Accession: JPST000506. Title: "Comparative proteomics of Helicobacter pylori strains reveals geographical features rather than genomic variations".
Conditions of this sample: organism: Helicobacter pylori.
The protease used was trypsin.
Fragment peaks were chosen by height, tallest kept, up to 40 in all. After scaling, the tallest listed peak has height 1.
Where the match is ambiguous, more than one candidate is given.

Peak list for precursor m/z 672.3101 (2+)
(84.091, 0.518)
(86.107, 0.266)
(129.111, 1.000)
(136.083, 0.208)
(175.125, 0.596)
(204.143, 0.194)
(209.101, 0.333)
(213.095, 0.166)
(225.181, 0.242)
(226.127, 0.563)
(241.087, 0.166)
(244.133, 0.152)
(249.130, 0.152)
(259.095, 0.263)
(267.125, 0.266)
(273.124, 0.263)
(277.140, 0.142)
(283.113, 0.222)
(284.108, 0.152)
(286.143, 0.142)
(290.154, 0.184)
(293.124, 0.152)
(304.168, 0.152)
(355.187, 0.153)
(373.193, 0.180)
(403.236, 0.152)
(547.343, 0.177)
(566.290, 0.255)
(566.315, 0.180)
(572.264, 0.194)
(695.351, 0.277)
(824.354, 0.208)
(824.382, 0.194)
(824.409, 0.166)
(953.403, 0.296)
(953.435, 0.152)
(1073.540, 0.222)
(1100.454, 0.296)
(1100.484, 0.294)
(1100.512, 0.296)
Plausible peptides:
1. DKFEEEYIDR (confidence 99%)
Precursor mass error: +1.1 ppm | Matched intensity: 32% | Bond coverage: 8 of 9
Ions assigned: y1 175.125, b2-18 226.127, b2 244.133, y2-17 273.124, y2 290.154, b3-18 373.193, y3 403.236, y4 566.290, y5 695.351, y6 824.382, y7 953.435, y8 1100.484